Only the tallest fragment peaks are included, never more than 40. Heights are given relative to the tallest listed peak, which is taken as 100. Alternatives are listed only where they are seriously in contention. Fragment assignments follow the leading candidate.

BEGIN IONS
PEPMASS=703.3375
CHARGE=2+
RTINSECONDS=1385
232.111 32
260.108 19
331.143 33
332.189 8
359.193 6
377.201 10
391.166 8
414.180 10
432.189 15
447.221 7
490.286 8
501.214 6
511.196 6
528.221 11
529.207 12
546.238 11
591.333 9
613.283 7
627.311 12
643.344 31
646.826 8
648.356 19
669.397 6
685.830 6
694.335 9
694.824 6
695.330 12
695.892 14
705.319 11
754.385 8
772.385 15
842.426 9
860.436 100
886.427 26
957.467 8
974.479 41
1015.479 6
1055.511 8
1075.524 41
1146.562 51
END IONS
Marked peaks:
377.201 → y3 +ETK
490.286 → y4 +I
591.333 → y5 +T
648.356 → y6 +G
860.436 → y8 +PD
974.479 → y9 +N
1075.524 → y10 +T
1146.562 → y11 +A
260.108 → b2 +C(cam)V
331.143 → b3 +A
432.189 → b4 +T
546.238 → b5 +N
359.193 → y3-H2O
842.426 → y8-H2O
414.180 → b4-H2O
528.221 → b5-H2O
529.207 → b5-NH3
232.111 → a2
694.335 → parent-H2O(2+)
694.824 → parent-NH3(2+)
613.283 → internal-PDGTIE
Proposed peptides:
- C(cam)VATNPDGTIETK (0.99)
Modified residues: carbamidomethylation on C1; Formula: C57H96N16O23S; Precursor mass error: +3.5 ppm; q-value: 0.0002; Measured neutral mass: 1404.660 Da; Order not shown by the fragments: C1-V2, P6-D7, E11-K13

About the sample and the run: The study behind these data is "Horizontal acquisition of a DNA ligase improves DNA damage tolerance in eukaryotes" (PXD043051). The sample originates from Adineta vaga. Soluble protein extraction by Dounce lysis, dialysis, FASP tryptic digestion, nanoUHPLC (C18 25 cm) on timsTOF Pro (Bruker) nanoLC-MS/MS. Sample details: material: whole animal soluble protein extract. Proteins were subjected to digestion with trypsin. The spectra were recorded on timsTOF Pro.